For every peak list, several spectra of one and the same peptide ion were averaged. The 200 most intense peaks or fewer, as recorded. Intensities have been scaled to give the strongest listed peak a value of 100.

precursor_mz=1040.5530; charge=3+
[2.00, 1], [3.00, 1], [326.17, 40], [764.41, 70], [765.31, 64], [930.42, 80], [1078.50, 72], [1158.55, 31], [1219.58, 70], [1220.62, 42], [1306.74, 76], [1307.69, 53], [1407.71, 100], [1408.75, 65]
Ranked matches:
1. LQPQVVVTGMAQFEAITSAAFENLLNVTK (60%)
2. another sequence or form (40%)
Peak annotations: b7+ = 764.41, y8+ = 930.42, y11+ = 1219.58, y11+ iso1 = 1220.62, y12+ = 1306.74, y12+ iso1 = 1307.69, y13+ = 1407.71, y13+ iso1 = 1408.75

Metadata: The sample under study is from Zea mays. The method of fragmentation was HCD. Fragment m/z values are accurate only to about 0.5.